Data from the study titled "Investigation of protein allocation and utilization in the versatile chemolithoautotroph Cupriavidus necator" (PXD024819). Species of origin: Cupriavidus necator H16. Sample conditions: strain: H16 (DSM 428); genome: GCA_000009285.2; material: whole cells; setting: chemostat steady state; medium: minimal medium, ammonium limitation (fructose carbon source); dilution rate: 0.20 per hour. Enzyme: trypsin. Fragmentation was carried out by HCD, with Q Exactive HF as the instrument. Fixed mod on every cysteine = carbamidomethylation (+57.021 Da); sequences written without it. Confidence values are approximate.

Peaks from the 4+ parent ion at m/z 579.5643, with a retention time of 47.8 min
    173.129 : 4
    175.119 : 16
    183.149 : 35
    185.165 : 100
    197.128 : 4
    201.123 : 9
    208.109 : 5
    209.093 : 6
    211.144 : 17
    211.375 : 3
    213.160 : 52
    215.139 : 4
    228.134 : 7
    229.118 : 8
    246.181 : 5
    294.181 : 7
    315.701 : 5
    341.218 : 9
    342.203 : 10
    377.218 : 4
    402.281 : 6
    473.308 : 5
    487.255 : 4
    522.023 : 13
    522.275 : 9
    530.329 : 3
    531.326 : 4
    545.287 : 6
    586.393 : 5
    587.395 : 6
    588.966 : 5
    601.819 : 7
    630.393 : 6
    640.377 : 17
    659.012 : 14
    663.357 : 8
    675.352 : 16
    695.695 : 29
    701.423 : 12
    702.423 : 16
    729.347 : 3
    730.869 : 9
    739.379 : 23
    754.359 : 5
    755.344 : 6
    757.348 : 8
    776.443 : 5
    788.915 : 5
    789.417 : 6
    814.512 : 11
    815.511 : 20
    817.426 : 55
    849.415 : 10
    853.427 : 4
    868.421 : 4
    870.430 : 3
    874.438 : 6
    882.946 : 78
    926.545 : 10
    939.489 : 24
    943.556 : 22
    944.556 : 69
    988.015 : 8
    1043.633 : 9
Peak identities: 175.119 [y1], 402.281 [y3], 531.326 [y4], 630.393 [y5], 315.701 [y5^2], 601.819 [y9^2], 675.352 [y10^2], 739.379 [y11^2], 788.915 [y12^2], 817.426 [y13^2], 545.287 [y13^3], 882.946 [y14^2], 588.966 [y14^3], 939.489 [y15^2], 988.015 [y16^2], 659.012 [y16^3], 213.160 [b2], 341.218 [b3], 730.869 [y11-NH3^2], 874.438 [y14-NH3^2], 185.165 [a2], 183.149 [internal PI-CO], 201.123 [internal VE-CO], 211.144 [internal PI], 228.134 [internal VQ], 229.118 [internal VE], 789.417 [y12^2 iso1]
Assignment: IVQPIMGVQFWRDDVEVKR
Reliability: almost certain, 99%
Monoisotopic mass: 2314.2256 Da
Precursor mass error: +1.1 ppm
Explained intensity: 59%
Source protein: Argininosuccinate synthase (argG, Q0JY61)
Neutral mass: 2314.228 Da
Order taken from the database: I1-V2, W11-D14, V17-K18